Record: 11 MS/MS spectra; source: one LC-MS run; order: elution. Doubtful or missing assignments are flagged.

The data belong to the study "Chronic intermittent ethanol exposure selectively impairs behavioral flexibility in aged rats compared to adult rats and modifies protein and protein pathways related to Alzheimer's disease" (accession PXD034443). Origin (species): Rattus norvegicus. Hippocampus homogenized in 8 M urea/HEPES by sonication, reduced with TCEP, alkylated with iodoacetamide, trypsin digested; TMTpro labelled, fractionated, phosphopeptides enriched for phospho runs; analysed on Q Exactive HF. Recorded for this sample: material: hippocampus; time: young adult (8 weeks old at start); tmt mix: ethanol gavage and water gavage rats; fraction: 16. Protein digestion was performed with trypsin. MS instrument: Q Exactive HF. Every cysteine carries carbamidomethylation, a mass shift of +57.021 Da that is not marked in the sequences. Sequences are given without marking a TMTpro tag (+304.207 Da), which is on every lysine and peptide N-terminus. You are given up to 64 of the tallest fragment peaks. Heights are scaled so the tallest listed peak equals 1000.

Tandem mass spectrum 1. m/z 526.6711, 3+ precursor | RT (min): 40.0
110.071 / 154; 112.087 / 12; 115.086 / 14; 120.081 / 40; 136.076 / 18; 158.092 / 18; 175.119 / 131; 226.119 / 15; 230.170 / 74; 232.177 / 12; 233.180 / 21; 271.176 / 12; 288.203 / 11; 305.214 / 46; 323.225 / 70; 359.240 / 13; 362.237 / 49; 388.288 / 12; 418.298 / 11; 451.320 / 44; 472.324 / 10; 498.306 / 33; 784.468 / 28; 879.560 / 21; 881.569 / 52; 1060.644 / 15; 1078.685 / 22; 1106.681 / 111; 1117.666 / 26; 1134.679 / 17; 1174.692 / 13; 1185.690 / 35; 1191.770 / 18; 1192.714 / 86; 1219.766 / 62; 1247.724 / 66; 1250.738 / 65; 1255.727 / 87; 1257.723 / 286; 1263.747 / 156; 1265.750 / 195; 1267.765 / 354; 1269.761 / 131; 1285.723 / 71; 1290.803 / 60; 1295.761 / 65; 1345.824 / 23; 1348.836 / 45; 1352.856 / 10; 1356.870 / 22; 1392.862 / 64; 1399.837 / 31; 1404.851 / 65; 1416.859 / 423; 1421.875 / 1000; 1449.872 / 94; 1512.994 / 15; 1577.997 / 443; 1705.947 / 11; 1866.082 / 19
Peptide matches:
- GKSPQLALR: high, 90%
Ion assignments: 175.119 -> y1, 288.203 -> y2, 359.240 -> y3, 472.324 -> y4, 784.468 -> y7, 362.237 -> b1, 881.569 -> b3, 1106.681 -> b5, 1219.766 -> b6, 1290.803 -> b7, 158.092 -> y1-17, 271.176 -> y2-17, 1078.685 -> a5, 1191.770 -> a6, 1577.997 -> precursor, 112.087 -> imm R-17, 305.214 -> tag ion

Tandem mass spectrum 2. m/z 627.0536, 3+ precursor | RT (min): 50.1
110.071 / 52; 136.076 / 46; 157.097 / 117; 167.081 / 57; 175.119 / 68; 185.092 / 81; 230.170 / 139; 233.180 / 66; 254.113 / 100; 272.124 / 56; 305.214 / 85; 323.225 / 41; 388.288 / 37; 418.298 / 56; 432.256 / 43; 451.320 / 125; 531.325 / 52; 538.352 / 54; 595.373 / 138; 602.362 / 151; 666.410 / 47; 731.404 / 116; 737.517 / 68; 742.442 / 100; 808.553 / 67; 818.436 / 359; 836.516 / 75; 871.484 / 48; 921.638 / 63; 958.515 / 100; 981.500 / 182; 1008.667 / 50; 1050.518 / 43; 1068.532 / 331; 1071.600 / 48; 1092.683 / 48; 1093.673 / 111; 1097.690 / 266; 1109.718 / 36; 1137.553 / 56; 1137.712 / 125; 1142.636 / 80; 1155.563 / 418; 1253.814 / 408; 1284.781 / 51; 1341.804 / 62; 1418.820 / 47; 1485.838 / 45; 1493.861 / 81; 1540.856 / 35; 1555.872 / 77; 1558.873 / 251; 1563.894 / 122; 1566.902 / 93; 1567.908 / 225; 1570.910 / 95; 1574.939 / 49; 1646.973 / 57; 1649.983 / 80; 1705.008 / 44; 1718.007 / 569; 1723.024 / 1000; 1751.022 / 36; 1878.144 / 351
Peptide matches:
- KALSEFGSK: high, 90%
Ion assignments: 451.320 -> y1, 538.352 -> y2, 595.373 -> y3, 742.442 -> y4, 871.484 -> y5, 958.515 -> y6, 1071.600 -> y7, 1142.636 -> y8, 737.517 -> b1, 808.553 -> b2, 921.638 -> b3, 1008.667 -> b4, 1137.712 -> b5, 1284.781 -> b6, 1341.804 -> b7, 1109.718 -> a5, 305.214 -> tag ion

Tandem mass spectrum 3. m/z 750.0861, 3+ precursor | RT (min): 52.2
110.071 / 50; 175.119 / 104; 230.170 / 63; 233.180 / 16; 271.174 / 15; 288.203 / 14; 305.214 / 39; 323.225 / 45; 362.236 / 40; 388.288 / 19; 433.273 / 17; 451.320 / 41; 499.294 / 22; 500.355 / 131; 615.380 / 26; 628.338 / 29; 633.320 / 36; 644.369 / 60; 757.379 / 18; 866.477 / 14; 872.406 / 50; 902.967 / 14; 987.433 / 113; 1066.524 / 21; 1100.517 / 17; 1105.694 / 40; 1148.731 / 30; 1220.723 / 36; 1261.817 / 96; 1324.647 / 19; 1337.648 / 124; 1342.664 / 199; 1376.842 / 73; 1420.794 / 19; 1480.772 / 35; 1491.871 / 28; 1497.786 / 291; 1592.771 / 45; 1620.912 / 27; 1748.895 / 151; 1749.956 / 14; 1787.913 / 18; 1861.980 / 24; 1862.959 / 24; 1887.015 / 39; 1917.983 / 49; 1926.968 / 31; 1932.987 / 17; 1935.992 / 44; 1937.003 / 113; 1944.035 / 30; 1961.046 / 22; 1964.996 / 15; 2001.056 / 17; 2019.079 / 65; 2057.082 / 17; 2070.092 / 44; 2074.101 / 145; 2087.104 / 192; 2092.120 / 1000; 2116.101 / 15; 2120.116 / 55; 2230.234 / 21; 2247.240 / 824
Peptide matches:
- GHEEDDITKDIVLR: very high, 99%
Ion assignments: 175.119 -> y1, 288.203 -> y2, 500.355 -> y4, 615.380 -> y5, 1148.731 -> y7, 1261.817 -> y8, 1376.842 -> y9, 1491.871 -> y10, 1620.912 -> y11, 1749.956 -> y12, 1887.015 -> y13, 362.236 -> b1, 499.294 -> b2, 628.338 -> b3, 757.379 -> b4, 872.406 -> b5, 987.433 -> b6, 1100.517 -> b7, 1748.895 -> b10, 1861.980 -> b11, 1961.046 -> b12, 271.174 -> y2-17, 866.477 -> y12-18^2, 1944.035 -> b12-17, 110.071 -> imm H, 305.214 -> tag ion

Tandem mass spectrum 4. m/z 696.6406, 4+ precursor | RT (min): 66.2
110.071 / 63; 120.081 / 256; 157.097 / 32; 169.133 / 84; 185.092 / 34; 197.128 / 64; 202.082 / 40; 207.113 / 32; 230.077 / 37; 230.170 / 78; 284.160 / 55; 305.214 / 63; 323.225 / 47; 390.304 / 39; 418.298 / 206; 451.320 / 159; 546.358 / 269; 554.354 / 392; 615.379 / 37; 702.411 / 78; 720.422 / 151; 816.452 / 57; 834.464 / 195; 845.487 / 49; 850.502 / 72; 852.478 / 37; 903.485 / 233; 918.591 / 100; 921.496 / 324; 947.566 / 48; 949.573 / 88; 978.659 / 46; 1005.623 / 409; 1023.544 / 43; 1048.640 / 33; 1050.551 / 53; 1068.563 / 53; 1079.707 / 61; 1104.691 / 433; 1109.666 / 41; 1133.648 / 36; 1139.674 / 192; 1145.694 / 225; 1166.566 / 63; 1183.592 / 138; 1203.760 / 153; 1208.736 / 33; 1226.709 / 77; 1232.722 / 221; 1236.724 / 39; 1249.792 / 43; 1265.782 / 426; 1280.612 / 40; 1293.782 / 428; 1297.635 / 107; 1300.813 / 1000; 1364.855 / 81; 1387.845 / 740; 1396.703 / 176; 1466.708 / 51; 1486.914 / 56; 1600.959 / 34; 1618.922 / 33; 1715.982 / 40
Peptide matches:
- ISLLDLGRQSVPEPAVCEIQVR: low, 55%
- LQHEIEM[Oxidation]YRQSVIAQWK: very low, 5%
- something else: low, 40%
The fragments do not clearly separate these candidates.
Ion assignments (top candidate): 903.485 -> y7, 1300.813 -> b9, 1387.845 -> b10, 1486.914 -> b11, 1183.592 -> y10-17

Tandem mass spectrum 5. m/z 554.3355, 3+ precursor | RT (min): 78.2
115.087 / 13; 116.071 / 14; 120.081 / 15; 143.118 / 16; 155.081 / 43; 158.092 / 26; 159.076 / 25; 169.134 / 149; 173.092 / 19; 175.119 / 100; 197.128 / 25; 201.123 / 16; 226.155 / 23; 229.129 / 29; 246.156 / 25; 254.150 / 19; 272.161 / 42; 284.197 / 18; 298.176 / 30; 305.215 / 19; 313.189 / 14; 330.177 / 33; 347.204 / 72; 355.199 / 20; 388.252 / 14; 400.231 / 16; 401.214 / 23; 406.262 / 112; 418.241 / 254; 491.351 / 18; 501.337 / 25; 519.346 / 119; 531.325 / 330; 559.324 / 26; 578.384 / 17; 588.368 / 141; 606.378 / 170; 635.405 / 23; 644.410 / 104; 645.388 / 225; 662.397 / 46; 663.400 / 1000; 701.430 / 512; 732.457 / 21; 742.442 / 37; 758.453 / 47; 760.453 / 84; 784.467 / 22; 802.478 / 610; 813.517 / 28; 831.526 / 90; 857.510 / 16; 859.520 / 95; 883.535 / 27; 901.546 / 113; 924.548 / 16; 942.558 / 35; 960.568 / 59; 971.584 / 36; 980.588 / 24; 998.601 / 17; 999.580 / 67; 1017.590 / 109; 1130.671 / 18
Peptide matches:
- TLSGPVTGLLATAR: very high, 99%
Ion assignments: 175.119 -> y1, 246.156 -> y2, 347.204 -> y3, 418.241 -> y4, 531.325 -> y5, 644.410 -> y6, 701.430 -> y7, 802.478 -> y8, 901.546 -> y9, 998.601 -> y10, 406.262 -> b1, 519.346 -> b2, 606.378 -> b3, 663.400 -> b4, 760.453 -> b5, 859.520 -> b6, 960.568 -> b7, 1017.590 -> b8, 1130.671 -> b9, 158.092 -> y1-17, 229.129 -> y2-17, 330.177 -> y3-17, 400.231 -> y4-18, 401.214 -> y4-17, 784.467 -> y8-18, 883.535 -> y9-18, 980.588 -> y10-18, 501.337 -> b2-18, 588.368 -> b3-18, 645.388 -> b4-18, 742.442 -> b5-18, 942.558 -> b7-18, 999.580 -> b8-18, 491.351 -> a2, 578.384 -> a3, 635.405 -> a4, 732.457 -> a5, 831.526 -> a6, 155.081 -> int. GP, 159.076 -> int. TG, 169.134 -> int. PV-28, 173.092 -> int. AT, 197.128 -> int. PV, 201.123 -> int. LS, 254.150 -> int. GPV, 272.161 -> int. TGL, 284.197 -> int. GLL, 298.176 -> int. PVT, 355.199 -> int. LSGP, 305.215 -> tag ion

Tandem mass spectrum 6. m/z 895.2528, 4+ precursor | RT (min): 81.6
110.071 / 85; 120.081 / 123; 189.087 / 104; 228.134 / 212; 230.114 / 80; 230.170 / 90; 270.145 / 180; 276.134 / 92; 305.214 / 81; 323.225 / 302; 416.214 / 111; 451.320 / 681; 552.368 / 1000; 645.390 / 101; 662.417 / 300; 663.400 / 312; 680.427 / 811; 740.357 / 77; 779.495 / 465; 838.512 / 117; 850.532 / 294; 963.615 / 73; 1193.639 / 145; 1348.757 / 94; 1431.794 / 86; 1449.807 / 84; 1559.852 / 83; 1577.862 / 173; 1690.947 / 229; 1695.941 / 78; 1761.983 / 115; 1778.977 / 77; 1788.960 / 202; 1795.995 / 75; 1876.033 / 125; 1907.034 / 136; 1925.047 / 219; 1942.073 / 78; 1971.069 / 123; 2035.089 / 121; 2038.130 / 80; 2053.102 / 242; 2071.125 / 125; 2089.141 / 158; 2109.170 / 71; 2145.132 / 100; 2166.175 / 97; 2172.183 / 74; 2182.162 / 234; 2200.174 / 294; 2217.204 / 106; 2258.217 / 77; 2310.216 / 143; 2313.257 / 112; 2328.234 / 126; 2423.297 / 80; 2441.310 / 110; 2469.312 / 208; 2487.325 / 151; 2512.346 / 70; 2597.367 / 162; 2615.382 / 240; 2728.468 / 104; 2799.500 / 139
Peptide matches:
- TSVQFQSFLPTVVHPGDLQTQLAVQTK: high, 90%
Ion assignments: 451.320 -> y1, 552.368 -> y2, 680.427 -> y3, 779.495 -> y4, 850.532 -> y5, 963.615 -> y6, 1876.033 -> b14, 2145.132 -> b17, 2258.217 -> b18, 1193.639 -> b19^2, 2487.325 -> b20, 2615.382 -> b21, 2728.468 -> b22, 2799.500 -> b23, 662.417 -> y3-18, 663.400 -> y3-17, 1577.862 -> y26-18^2, 2469.312 -> b20-18, 2597.367 -> b21-18, 228.134 -> int. VQ, 230.114 -> int. QT, 276.134 -> int. QF, 110.071 -> imm H, 120.081 -> imm F, 305.214 -> tag ion

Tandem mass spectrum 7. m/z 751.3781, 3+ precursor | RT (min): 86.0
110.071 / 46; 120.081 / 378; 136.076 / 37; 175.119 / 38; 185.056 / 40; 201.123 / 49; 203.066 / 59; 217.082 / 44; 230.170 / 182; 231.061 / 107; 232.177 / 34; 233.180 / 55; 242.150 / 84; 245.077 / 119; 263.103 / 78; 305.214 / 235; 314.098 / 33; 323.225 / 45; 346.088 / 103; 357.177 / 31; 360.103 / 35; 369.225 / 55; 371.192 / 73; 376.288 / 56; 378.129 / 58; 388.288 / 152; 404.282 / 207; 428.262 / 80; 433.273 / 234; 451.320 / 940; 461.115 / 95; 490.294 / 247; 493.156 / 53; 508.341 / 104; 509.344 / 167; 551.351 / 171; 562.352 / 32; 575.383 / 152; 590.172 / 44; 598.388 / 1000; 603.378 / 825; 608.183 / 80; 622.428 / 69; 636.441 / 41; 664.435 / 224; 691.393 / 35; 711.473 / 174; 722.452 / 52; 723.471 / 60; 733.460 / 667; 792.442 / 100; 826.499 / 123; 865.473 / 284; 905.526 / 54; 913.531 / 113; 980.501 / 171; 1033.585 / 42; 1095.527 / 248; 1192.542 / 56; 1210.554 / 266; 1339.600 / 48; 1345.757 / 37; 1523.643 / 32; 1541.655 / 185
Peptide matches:
- QGLFDDDDESDLFK: very high, 99%
Ion assignments: 451.320 -> y1, 598.388 -> y2, 711.473 -> y3, 826.499 -> y4, 913.531 -> y5, 433.273 -> b1, 490.294 -> b2, 603.378 -> b3, 865.473 -> b5, 980.501 -> b6, 1095.527 -> b7, 1210.554 -> b8, 1339.600 -> b9, 1541.655 -> b11, 1192.542 -> b8-18, 1523.643 -> b11-18, 575.383 -> a3, 185.056 -> int. SD-18, 203.066 -> int. SD, 217.082 -> int. ES, 231.061 -> int. DD, 245.077 -> int. DE, 263.103 -> int. FD, 346.088 -> int. DDD, 360.103 -> int. DDE, 378.129 -> int. FDD, 461.115 -> int. DDDD, 493.156 -> int. FDDD, 120.081 -> imm F, 305.214 -> tag ion

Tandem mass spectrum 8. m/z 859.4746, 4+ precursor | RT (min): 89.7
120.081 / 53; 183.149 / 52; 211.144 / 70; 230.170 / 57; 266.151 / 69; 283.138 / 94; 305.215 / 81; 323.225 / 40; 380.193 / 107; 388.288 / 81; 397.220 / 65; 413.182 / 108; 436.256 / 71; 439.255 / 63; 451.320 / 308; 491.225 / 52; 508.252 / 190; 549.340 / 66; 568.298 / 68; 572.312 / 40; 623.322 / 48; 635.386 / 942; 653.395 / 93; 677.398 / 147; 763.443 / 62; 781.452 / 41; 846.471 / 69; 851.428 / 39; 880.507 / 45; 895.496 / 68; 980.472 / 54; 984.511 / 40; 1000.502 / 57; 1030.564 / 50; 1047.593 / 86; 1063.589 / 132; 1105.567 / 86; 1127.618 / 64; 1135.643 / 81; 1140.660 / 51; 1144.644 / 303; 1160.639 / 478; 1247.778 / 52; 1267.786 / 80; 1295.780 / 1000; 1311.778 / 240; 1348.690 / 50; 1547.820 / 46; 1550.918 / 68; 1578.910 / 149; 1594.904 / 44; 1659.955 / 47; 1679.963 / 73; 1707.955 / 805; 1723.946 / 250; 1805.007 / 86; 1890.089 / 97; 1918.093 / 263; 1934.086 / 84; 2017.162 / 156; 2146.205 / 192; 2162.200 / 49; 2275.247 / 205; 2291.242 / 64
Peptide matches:
- MLQWKPWEPLVEEPPANQW[Oxidation]K: very high, 99%
Ion assignments: 451.320 -> y1, 653.395 -> y2, 781.452 -> y3, 895.496 -> y4, 1063.589 -> y6, 1160.639 -> y7, 436.256 -> b1, 549.340 -> b2, 677.398 -> b3, 1295.780 -> b5, 1578.910 -> b7, 1707.955 -> b8, 1805.007 -> b9, 1918.093 -> b10, 2017.162 -> b11, 2146.205 -> b12, 2275.247 -> b13, 635.386 -> y2-18, 763.443 -> y3-18, 572.312 -> y7-17^2, 1267.786 -> a5, 1550.918 -> a7, 1679.963 -> a8, 1890.089 -> a10, 183.149 -> int. PL-28, 211.144 -> int. PL, 266.151 -> int. PPA, 283.138 -> int. PAN, 380.193 -> int. PPAN, 413.182 -> int. PWE, 439.255 -> int. EPLV, 508.252 -> int. PPANQ, 568.298 -> int. PLVEE, 623.322 -> int. PWEPL, 305.215 -> tag ion

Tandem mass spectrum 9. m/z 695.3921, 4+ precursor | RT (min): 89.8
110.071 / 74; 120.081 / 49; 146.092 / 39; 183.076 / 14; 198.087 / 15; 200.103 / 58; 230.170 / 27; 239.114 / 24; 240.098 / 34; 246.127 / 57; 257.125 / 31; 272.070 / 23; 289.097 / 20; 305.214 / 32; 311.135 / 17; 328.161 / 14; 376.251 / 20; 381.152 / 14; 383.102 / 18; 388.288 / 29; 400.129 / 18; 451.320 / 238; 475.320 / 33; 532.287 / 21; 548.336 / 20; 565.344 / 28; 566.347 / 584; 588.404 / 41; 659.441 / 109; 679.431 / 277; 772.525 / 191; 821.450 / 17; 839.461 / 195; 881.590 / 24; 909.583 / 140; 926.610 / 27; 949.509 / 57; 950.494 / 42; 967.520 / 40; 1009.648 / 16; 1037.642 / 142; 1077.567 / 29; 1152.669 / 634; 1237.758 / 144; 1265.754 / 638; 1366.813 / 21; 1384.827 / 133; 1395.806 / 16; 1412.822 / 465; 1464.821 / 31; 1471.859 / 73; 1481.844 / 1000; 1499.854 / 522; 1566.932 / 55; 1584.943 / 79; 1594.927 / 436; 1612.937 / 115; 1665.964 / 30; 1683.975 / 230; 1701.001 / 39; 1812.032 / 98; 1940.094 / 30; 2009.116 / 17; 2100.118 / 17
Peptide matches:
- AVLALHQDLFSLAQQCIDK: very high, 99%
Ion assignments: 451.320 -> y1, 566.347 -> y2, 679.431 -> y3, 839.461 -> y4, 967.520 -> y5, 376.251 -> b1, 475.320 -> b2, 588.404 -> b3, 659.441 -> b4, 772.525 -> b5, 909.583 -> b6, 1037.642 -> b7, 1152.669 -> b8, 1265.754 -> b9, 1412.822 -> b10, 1499.854 -> b11, 1612.937 -> b12, 1683.975 -> b13, 1812.032 -> b14, 1940.094 -> b15, 2100.118 -> b16, 548.336 -> y2-18, 821.450 -> y4-18, 949.509 -> y5-18, 950.494 -> y5-17, 1077.567 -> y6-18, 1395.806 -> b10-17, 1481.844 -> b11-18, 1594.927 -> b12-18, 1665.964 -> b13-18, 881.590 -> a6, 1009.648 -> a7, 1237.758 -> a9, 1384.827 -> a10, 1471.859 -> a11, 1584.943 -> a12, 200.103 -> int. AQ, 257.125 -> int. QQ, 289.097 -> int. QC, 328.161 -> int. AQQ, 381.152 -> int. HQD, 110.071 -> imm H, 120.081 -> imm F, 305.214 -> tag ion

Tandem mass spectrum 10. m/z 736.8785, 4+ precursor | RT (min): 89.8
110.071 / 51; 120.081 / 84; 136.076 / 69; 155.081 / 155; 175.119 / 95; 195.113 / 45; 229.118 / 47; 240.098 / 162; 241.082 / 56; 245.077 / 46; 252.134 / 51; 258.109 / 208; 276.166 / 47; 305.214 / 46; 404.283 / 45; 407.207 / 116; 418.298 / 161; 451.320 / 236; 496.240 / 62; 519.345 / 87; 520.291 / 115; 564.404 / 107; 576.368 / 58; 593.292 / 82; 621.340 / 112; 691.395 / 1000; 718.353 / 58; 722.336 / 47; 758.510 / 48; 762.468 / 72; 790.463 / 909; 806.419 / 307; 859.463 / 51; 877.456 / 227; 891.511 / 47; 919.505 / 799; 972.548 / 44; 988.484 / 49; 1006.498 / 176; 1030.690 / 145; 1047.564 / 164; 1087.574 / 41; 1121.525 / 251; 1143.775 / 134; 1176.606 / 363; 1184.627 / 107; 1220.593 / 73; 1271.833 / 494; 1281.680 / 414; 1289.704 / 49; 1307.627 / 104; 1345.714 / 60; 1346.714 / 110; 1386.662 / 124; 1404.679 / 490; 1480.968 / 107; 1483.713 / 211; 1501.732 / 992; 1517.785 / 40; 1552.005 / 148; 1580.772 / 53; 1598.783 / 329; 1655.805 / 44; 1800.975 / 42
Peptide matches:
- LTGDVEQELGPPPSVDEAANTLMTR: very high, 99%
Ion assignments: 175.119 -> y1, 276.166 -> y2, 407.207 -> y3, 520.291 -> y4, 621.340 -> y5, 806.419 -> y7, 877.456 -> y8, 1006.498 -> y9, 1121.525 -> y10, 1220.593 -> y11, 1307.627 -> y12, 1404.679 -> y13, 1501.732 -> y14, 1598.783 -> y15, 1655.805 -> y16, 418.298 -> b1, 519.345 -> b2, 576.368 -> b3, 691.395 -> b4, 790.463 -> b5, 919.505 -> b6, 1047.564 -> b7, 1176.606 -> b8, 1346.714 -> b10, 252.134 -> y4-17^2, 718.353 -> y6-17, 988.484 -> y9-18, 1386.662 -> y13-18, 1483.713 -> y14-18, 1580.772 -> y15-18, 762.468 -> a5, 891.511 -> a6, 155.081 -> int. GP, 195.113 -> int. PP, 229.118 -> int. VE, 240.098 -> int. EQ-18, 245.077 -> int. DE, 258.109 -> int. EQ, 496.240 -> int. PPSVD, 593.292 -> int. PPPSVD, 305.214 -> tag ion
Looks chimeric with: KPPVLQPLALPPDLSVGQALER, 4+, precursor 737.45. Ions: 859.463 -> y8, 972.548 -> y9, 1030.690 -> b4, 1087.574 -> y10, 1143.775 -> b5, 1184.627 -> y11, 1271.833 -> b6, 1281.680 -> y12

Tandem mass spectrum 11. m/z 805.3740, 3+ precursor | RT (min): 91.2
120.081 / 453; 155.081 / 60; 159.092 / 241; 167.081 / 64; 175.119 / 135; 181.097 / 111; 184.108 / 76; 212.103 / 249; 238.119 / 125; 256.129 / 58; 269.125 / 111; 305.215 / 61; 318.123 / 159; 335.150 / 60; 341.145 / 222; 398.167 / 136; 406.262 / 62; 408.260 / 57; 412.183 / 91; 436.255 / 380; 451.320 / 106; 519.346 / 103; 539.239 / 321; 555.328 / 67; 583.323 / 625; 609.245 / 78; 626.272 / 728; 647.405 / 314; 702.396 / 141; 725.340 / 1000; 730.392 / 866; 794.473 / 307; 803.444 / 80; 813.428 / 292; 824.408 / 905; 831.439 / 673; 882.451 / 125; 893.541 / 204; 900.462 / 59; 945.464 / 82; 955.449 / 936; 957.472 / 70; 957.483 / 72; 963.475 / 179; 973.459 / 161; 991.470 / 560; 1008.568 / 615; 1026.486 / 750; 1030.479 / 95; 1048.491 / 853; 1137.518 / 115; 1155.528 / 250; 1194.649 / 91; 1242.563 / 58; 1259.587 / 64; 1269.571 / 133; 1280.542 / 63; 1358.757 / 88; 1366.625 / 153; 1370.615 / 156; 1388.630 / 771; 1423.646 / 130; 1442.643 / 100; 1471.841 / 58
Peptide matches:
- MFFTCGPNEAMVVSGFCR: very high, 99%
Ion assignments: 175.119 -> y1, 335.150 -> y2, 539.239 -> y4, 626.272 -> y5, 725.340 -> y6, 824.408 -> y7, 955.449 -> y8, 1026.486 -> y9, 1155.528 -> y10, 1269.571 -> y11, 1366.625 -> y12, 1423.646 -> y13, 436.255 -> b1, 583.323 -> b2, 730.392 -> b3, 831.439 -> b4, 991.470 -> b5, 1048.491 -> b6, 1259.587 -> b8, 1388.630 -> b9, 318.123 -> y2-17, 609.245 -> y5-17, 1137.518 -> y10-18, 813.428 -> b4-18, 973.459 -> b5-18, 1030.479 -> b6-18, 1242.563 -> b8-17, 1370.615 -> b9-18, 1442.643 -> b10-17, 408.260 -> a1, 555.328 -> a2, 702.396 -> a3, 803.444 -> a4, 963.475 -> a5, 155.081 -> int. GP, 184.108 -> int. PN-28, 212.103 -> int. PN, 269.125 -> int. GPN, 341.145 -> int. PNE, 398.167 -> int. GPNE, 412.183 -> int. PNEA, 120.081 -> imm F, 305.215 -> tag ion